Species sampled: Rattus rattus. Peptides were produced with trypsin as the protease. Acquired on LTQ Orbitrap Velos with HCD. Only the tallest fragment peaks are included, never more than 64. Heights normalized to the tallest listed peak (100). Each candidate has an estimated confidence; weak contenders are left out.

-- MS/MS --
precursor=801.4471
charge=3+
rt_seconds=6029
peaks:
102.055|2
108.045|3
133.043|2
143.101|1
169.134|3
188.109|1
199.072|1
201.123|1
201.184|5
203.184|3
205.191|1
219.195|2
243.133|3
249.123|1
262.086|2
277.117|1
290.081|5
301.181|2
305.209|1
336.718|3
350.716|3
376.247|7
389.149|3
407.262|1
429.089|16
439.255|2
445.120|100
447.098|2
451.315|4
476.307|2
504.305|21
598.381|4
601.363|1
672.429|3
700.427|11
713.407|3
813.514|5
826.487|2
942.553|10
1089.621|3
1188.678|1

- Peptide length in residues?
  Peptide length = 15 residues.

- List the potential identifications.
  [iTRAQ8plex]-AQPVIEFVC[Carbamidomethyl]EVLDFK[iTRAQ8plex]
Confidence: 99%
Next best: nothing close

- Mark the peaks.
  102.055 (immonium E), 133.043 (immonium C(cam)), 305.209 (cleaved tag), 376.247 (b1), 389.149 (internal-VC[Carbamidomethyl]E), 439.255 (internal-PVIE), 451.315 (y1), 476.307 (a2), 504.305 (b2), 598.381 (y2), 601.363 (b3), 672.429 (a4), 700.427 (b4), 713.407 (y3), 813.514 (b5), 826.487 (y4), 942.553 (b6), 1089.621 (b7), 1188.678 (b8)

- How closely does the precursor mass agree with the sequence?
  Calculation gives m/z 801.4465, hence an error of +0.7 ppm.

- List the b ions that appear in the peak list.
  b1, b2, b3, b4, b5, b6, b7 and b8.

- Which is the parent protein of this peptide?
  Protein argonaute-2 (Ago2, Q9QZ81, Rattus norvegicus), residues 228 to 242 (shared; other genes: 1).

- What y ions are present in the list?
  y1, y2, y3 and y4.